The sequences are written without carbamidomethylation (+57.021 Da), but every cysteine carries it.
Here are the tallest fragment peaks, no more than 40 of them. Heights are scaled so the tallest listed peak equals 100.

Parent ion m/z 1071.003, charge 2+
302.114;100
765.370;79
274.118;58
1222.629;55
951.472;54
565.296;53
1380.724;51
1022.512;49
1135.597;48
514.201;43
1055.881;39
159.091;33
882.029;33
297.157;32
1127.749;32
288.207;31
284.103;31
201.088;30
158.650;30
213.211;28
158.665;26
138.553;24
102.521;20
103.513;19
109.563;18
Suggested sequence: DWETASAASSLASVAEYTGPK
Confidence: strong
Calculated mass: 2139.9960 Da; Observed mass: 2139.991 Da; Order not fixed by the main ion series: D1-W2, E3-S9, S13-V14, A15-E16, Y17-K21
Fragment assignments: y5 565.30, y7 765.37, y9 951.47, y10 1022.51, y11 1135.60, y12 1222.63, b2 302.11, b2-H2O 284.10, a2 274.12, int AE 201.09, immonium W 159.09

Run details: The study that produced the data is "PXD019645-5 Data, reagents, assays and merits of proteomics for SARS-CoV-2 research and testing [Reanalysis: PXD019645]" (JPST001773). The protein sample was treated with trypsin for digestion. Instrument | Orbitrap Fusion Lumos.